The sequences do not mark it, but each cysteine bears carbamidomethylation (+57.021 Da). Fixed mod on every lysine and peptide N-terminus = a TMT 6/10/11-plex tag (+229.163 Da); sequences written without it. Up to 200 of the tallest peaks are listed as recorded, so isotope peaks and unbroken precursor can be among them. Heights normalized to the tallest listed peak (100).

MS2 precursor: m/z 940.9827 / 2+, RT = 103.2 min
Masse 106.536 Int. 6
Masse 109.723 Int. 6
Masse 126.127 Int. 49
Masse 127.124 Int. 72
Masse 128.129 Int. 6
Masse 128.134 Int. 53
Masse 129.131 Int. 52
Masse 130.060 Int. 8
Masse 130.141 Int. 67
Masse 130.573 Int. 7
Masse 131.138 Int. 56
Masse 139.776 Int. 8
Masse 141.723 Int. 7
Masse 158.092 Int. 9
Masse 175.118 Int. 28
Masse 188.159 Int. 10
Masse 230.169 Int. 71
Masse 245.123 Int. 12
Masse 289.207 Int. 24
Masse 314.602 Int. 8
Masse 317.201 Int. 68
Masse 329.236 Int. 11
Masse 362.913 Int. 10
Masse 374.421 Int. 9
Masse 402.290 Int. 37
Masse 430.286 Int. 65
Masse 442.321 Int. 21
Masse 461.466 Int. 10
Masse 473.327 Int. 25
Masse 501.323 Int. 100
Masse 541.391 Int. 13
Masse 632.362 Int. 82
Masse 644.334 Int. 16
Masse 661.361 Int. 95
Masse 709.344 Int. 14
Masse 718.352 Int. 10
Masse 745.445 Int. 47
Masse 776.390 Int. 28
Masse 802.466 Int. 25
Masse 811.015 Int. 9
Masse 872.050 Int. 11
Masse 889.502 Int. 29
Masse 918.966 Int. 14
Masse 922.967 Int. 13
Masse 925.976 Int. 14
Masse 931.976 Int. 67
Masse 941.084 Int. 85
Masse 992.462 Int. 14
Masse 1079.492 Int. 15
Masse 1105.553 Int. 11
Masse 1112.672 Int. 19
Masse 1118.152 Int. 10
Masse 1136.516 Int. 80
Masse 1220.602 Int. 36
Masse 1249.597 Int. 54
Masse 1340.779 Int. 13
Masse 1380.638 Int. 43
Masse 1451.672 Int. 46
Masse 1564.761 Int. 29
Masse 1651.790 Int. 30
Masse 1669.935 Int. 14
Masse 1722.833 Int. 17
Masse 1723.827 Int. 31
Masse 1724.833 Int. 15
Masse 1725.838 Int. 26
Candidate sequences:
- SLAMLGSSEDNTALSR, probability 0.99
Mods: only the fixed ones
Monoisotopic mass: 1879.9512 Da
Bond coverage: 10 of 15
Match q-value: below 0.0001
Protein match: Sorting nexin-1 (SNX1, A0ABI8A4Z1)
Precursor neutral mass: 1879.951 Da
Residues the ladder does not order: S8-E9, N11-S15
Assignments: 175.118: y1; 661.361: y6; 776.390: y7; 992.462: y9; 1079.492: y10; 1136.516: y11; 1249.597: y12; 1380.638: y13; 1451.672: y14; 1564.761: y15; 317.201: b1; 430.286: b2; 501.323: b3; 632.362: b4; 745.445: b5; 802.466: b6; 889.502: b7; 1220.602: b10; 158.092: y1-NH3; 245.123: y2-NH3; 644.334: y6-NH3; 289.207: a1; 402.290: a2; 473.327: a3; 931.976: prec-H2O^2; 230.169: intact tag; 126.127: reporter ion; 127.124: reporter ion; 128.129: reporter ion; 128.134: reporter ion; 129.131: reporter ion; 130.141: reporter ion; 131.138: reporter ion

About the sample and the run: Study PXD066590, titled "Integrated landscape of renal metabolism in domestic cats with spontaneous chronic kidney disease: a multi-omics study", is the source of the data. Source organism: Felis catus. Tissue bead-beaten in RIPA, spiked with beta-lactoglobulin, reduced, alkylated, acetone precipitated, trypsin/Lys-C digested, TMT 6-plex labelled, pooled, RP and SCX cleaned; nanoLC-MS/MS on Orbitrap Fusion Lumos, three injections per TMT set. Sample conditions: material: kidney cortex. The protease used was trypsin. Acquisition was done on Orbitrap Fusion Lumos.